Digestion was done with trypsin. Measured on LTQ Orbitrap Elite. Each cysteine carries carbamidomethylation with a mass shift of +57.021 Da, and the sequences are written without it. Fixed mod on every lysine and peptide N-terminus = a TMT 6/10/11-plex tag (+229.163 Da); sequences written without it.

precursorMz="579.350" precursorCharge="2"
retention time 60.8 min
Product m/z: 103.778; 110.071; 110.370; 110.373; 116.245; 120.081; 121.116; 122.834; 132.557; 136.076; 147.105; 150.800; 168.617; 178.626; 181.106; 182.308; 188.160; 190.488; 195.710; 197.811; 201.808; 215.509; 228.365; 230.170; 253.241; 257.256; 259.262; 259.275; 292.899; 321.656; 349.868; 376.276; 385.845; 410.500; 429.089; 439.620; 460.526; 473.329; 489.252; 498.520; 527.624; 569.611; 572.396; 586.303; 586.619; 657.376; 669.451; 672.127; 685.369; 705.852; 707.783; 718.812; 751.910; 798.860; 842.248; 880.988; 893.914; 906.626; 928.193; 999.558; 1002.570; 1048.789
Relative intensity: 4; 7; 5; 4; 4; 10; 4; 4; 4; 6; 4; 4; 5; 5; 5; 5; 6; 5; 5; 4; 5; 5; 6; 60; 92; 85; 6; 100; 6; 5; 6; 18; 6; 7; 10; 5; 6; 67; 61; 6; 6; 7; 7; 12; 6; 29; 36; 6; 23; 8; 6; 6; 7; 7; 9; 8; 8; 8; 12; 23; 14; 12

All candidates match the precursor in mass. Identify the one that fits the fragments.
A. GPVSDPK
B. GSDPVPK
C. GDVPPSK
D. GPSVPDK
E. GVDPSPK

Option B, GSDPVPK. For the b and y ions, the match counts are 3 for A, 7 for B, 1 for C, 1 for D and 3 for E.

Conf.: 95%
Ion assignments: 230.170 [intact tag]; 376.276 [y1]; 473.329 [y2]; 489.252 [b3]; 572.396 [y3]; 586.303 [b4]; 657.376 [a5]; 669.451 [y4]; 685.369 [b5]